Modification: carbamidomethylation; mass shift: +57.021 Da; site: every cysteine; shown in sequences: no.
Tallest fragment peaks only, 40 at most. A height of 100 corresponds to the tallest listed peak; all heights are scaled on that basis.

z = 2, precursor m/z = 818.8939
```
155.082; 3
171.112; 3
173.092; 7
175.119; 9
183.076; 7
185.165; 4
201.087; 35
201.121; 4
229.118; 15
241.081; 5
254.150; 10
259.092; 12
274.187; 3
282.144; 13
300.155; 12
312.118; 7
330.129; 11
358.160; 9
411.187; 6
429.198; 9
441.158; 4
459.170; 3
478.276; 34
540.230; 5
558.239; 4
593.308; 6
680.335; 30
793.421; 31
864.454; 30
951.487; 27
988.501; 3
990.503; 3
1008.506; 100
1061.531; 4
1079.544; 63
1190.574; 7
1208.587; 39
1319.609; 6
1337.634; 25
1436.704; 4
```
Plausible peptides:
1. EAVEEAGSALSDGFVR (almost certain, 99%)
PTMs: none
Calculated monoisotopic mass: 1635.7740 Da
Precursor error: -0.5 ppm
Matched intensity: 95%
Bonds covered: 13 of 15
Protein match: Nudix hydrolase domain-containing protein (SMACR_07688, A0A8S9A2U0)
Protein positions: 320-335
Protein's organism: Sordaria macrospora
Residues whose order the peaks leave open: E1-A2, G13-F14
Fragment ions:
1008.506  y(10)
1079.544  y(11)
1208.587  y(12)
201.087  b(2)
478.276  y(4)
793.421  y(7)
864.454  y(8)
680.335  y(6)
951.487  y(9)
1337.634  y(13)
229.118  internal VE
282.144  b(3)-H2O
259.092  internal EE
300.155  b(3)
330.129  internal EEA
175.119  y(1)
358.160  internal VEE
429.198  b(4)
183.076  b(2)-H2O
1190.574  y(12)-H2O
173.092  a(2)
312.118  internal EEA-H2O
593.308  y(5)
411.187  b(4)-H2O
1319.609  y(13)-H2O
241.081  internal EE-H2O
540.230  b(5)-H2O
1436.704  y(14)
558.239  b(5)
1061.531  y(11)-H2O
990.503  y(10)-H2O
274.187  y(2)
171.112  internal AV

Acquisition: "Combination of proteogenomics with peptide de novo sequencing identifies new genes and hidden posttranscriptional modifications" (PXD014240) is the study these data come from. Species: Sordaria macrospora. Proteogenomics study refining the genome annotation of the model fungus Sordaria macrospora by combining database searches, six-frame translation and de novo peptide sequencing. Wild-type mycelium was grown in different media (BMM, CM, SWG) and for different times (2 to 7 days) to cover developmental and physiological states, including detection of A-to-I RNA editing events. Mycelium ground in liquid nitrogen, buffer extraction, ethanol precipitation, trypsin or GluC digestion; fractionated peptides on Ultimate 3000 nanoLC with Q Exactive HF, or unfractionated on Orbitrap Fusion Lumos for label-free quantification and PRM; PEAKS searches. Recorded for this sample: strain: R19027 (wild type); genotype: wild type; genome: PRJNA391581; material: mycelium; time: 7 days; medium: BMM liquid medium; method: trypsin digestion, pH 8. The enzyme used for digestion was trypsin.